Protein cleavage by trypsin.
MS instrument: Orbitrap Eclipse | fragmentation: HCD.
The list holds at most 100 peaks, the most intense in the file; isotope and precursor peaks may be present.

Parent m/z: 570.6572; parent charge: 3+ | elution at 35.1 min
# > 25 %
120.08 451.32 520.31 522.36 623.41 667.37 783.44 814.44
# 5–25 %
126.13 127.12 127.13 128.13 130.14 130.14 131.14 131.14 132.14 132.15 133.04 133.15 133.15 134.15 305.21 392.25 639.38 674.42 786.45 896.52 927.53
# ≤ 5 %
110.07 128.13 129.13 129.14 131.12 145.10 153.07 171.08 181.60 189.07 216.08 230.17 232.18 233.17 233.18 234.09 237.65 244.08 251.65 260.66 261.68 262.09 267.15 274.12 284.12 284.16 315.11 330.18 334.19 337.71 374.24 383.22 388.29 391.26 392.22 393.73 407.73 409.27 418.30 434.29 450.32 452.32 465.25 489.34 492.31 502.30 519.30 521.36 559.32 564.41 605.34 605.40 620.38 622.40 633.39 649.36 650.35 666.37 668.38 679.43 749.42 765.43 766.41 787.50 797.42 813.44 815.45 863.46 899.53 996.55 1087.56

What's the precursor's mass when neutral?
The m/z less the proton mass (1.00728), all multiplied by 3, is 1708.950 Da.

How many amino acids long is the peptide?
Residues: 9.

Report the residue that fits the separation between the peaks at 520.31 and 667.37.
The peaks are 147.06 apart, matching phenylalanine (F) with residue mass 147.07.

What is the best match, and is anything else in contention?
(tmtpro)-SQFFIC(cam)TAK(tmtpro) (confident, 99%)

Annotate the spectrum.
667.37 = b3, 814.44 = b4, 120.08 = F immonium, 520.31 = b2, 451.32 = y1, 522.36 = y2, 623.41 = y3, 783.44 = y4, 786.45 = a4, 639.38 = a3, 927.53 = b5, 127.13 = reporter ion, 132.15 = reporter ion, 133.15 = reporter ion, 131.14 = reporter ion, 130.14 = reporter ion, 132.14 = reporter ion, 131.14 = reporter ion, 134.15 = reporter ion, 128.13 = reporter ion, 127.12 = reporter ion, 126.13 = reporter ion, 133.04 = C(cam) immonium, 392.25 = b1, 133.15 = reporter ion, 130.14 = reporter ion, 896.52 = y5, 305.21 = cleaved tag, 502.30 = b2-H2O, 899.53 = a5, 234.09 = int(C(cam)T-CO), 492.31 = a2, 129.13 = reporter ion, 129.14 = reporter ion, 605.40 = y3-H2O, 765.43 = y4-H2O, 128.13 = reporter ion, 262.09 = int(C(cam)T), 244.08 = int(C(cam)T-H2O), 815.45 = b4 M+1, 668.38 = b3 M+1, 274.12 = int(IC(cam)), 766.41 = y4-NH3, 383.22 = y4-H2O²⁺, 392.22 = y4²⁺, 649.36 = b3-H2O, 797.42 = b4-NH3, 650.35 = b3-NH3, 1087.56 = b6, 261.68 = y2²⁺, 434.29 = y1-NH3, 452.32 = y1 M+1